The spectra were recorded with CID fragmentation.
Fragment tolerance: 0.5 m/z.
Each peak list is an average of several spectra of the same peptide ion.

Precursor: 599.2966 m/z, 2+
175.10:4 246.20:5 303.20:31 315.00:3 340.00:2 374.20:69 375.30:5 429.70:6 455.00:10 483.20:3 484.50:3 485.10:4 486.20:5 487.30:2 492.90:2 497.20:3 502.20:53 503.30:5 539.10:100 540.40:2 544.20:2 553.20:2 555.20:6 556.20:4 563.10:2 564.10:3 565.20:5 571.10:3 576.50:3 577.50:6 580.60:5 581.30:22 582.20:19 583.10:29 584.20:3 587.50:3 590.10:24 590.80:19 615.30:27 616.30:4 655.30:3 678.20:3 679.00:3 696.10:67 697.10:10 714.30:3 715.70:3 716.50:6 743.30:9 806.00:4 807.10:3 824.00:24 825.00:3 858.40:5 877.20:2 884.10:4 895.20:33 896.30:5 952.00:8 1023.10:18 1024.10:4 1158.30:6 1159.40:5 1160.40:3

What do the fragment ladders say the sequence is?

The precursor sits at m/z 599.2966 with charge 2+, so the neutral mass is 1196.579 Da.

y series from the C-terminal end, starting value H2O + H+ (19.018):
y1 175.10: +156.08 = R
y2 246.20: +71.10 = A
y3 303.20: +57.00 = G
y4 374.20: +71.00 = A
y5 502.20: +128.00 = K/Q
y6 615.30: +113.10 = L/I
y7 743.30: +128.00 = K/Q
y8 858.40: +115.10 = D
Subtracting the last y ion from MH+: 339.19 = a stretch that the mass alone does not identify

b-ion series, N-terminus onward, starting at 1.007 (a proton):
b? 340.00: +338.99 = a stretch that the mass alone does not identify
b? 455.00: +115.00 = D
b? 583.10: +128.10 = K/Q
b? 696.10: +113.00 = L/I
b? 824.00: +127.90 = K/Q
b? 895.20: +71.20 = A
b? 1023.10: +127.90 = possibly K/Q, or A + G
From: last b ion; to: whole peptide (MH+ - H2O); difference: 156.48 = R

Putting the steps together: {338.99}D(K/Q)L(K/Q)AGAR. This is not a full sequence. Read L as L or I.

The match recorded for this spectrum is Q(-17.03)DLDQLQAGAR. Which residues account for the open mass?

Gap 338.99 -> Q(-17.03)DL (339.143)
Whole peptide: calculated 1196.579 Da, measured 1196.579.

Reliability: 99%
Explained peaks: 175.10 [y1], 246.20 [y2], 303.20 [y3], 340.00 [b3], 374.20 [y4], 375.30 [y4 iso1], 429.70 [y8²⁺], 455.00 [b4], 485.10 [y5-NH3], 486.20 [y9²⁺], 502.20 [y5], 503.30 [y5 iso1], 565.20 [b5-H2O], 583.10 [b5], 584.20 [b5 iso1], 590.10 [precursor-H2O²⁺], 615.30 [y6], 616.30 [y6 iso1], 678.20 [b6-H2O], 696.10 [b6], 697.10 [b6 iso1], 743.30 [y7], 824.00 [b7], 825.00 [b7 iso1], 858.40 [y8], 877.20 [b8-H2O], 895.20 [b8], 896.30 [b8 iso1], 1023.10 [b10], 1024.10 [b10 iso1]